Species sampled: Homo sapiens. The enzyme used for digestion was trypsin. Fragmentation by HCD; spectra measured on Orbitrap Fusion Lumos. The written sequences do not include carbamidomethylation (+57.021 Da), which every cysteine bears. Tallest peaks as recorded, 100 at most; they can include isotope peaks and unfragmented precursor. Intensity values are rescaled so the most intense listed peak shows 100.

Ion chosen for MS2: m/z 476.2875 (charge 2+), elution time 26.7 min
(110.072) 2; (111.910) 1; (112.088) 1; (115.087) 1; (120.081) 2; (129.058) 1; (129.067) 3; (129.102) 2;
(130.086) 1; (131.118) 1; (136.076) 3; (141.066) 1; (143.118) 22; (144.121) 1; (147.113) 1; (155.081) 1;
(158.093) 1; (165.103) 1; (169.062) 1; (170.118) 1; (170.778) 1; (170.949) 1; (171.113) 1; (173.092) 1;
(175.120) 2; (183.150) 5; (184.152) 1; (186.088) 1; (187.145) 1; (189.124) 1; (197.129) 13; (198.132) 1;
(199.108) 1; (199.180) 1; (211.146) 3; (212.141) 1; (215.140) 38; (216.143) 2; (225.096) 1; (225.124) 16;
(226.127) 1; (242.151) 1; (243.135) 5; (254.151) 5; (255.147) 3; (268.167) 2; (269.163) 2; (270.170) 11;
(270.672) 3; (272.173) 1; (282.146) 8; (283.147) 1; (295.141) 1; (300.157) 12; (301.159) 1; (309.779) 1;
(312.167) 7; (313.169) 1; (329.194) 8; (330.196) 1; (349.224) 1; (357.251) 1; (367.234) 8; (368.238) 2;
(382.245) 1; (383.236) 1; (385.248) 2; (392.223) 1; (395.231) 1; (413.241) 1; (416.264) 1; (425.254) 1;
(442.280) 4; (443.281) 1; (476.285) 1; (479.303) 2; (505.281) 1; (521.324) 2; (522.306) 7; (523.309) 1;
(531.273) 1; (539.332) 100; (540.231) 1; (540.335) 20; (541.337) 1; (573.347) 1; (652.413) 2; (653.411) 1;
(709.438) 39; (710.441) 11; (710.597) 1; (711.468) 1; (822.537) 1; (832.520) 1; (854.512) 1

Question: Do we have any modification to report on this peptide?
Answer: No modification to report.

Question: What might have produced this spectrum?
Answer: EIGIPLGPR
Assignment confidence: 99%

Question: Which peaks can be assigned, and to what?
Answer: 112.088 -> imm(R-NH3) | 143.118 -> int. IG-CO | 144.121 -> int. IG-CO 13C | 155.081 -> int. GP | 158.093 -> y1-NH3 | 171.113 -> int. IG | 175.120 -> y1 | 183.150 -> int. IP-CO | 184.152 -> int. IP-CO 13C | 211.146 -> int. IP | 215.140 -> a2 | 216.143 -> a2 13C | 225.124 -> b2-H2O | 226.127 -> b2-H2O 13C | 243.135 -> b2 | 255.147 -> y2-NH3 | 268.167 -> int. GIP | 270.170 -> y5(2+) | 270.672 -> y5(2+) 13C | 272.173 -> y2 | 282.146 -> b3-H2O | 283.147 -> b3-H2O 13C | 300.157 -> b3 | 301.159 -> b3 13C | 312.167 -> y3-NH3 | 313.169 -> y3-NH3 13C | 329.194 -> y3 | 330.196 -> y3 13C | 385.248 -> a4 | 395.231 -> b4-H2O | 413.241 -> b4 | 425.254 -> y4-NH3 | 442.280 -> y4 | 443.281 -> y4 13C | 476.285 -> parent(2+) | 522.306 -> y5-NH3 | 523.309 -> y5-NH3 13C | 539.332 -> y5 | 540.335 -> y5 13C | 541.337 -> y5 13C2 | 652.413 -> y6 | 653.411 -> y6 13C | 709.438 -> y7 | 710.441 -> y7 13C